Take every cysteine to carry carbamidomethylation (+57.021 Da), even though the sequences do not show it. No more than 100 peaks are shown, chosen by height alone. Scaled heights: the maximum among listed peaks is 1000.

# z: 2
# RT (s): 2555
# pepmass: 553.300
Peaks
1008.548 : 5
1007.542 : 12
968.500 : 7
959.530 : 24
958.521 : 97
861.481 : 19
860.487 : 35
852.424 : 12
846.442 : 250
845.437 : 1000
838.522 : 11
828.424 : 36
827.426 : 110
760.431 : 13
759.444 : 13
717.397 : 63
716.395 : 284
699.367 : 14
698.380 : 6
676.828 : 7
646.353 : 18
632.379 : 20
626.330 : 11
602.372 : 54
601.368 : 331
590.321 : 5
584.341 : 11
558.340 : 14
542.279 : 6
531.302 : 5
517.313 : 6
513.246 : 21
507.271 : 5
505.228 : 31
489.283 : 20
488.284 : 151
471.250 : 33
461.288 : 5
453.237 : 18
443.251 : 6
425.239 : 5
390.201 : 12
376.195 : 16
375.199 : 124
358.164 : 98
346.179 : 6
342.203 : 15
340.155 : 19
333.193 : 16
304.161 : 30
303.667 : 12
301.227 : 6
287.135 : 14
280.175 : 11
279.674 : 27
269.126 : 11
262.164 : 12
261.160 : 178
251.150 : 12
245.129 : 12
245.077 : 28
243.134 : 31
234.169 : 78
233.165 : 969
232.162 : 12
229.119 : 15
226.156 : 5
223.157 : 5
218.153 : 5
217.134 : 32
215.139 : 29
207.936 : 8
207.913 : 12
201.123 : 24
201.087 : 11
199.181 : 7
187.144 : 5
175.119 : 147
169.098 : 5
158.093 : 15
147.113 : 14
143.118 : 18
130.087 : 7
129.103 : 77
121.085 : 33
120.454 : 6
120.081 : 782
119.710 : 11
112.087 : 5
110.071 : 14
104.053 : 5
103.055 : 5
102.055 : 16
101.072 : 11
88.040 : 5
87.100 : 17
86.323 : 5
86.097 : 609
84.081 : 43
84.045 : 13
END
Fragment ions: b8 = 845.44 | a2 = 233.17 | F immonium = 120.08 | L/I immonium = 86.10 | b7 = 716.40 | b8 M+1 = 846.44 | b2 = 261.16 | b8-H2O = 827.43 | y9 = 958.52 | a2 M+1 = 234.17 | y1-H2O = 129.10 | b7 M+1 = 717.40 | K-NH3 immonium = 84.08 | b8-H2O M+1 = 828.42 | y9-NH3^2+ = 471.25 | F immonium M+1 = 121.09 | int(LD-CO) = 201.12 | y9 M+1 = 959.53 | L/I immonium M+1 = 87.10 | E immonium = 102.06 | int(LD) = 229.12 | y1 = 147.11 | E-H2O immonium = 84.05 | b2 M+1 = 262.16 | y3 = 390.20 | int(AE) = 201.09 | y1-NH3 = 130.09 | b7-H2O = 698.38 | D immonium = 88.04
Interpretation: FIGVLDAENK
Confidence: very likely, 85%
Modifications: none | Calculated monoisotopic mass: 1104.5815 Da | Backbone bonds with an ion: 5 of 9 | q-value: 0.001

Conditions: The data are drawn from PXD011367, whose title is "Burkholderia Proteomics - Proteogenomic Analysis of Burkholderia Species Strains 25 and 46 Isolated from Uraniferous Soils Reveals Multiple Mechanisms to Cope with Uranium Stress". Source species: Burkholderia sp. H5.7(2011). Recorded for this sample: strain: SRS-46; genome: SAMN08567954; material: cells; treatment: untreated (no uranium); dose: 0 µM uranium; time: 1 day; medium: 4 M medium with 0.04% yeast extract. Protease used: trypsin. The data come from Q Exactive.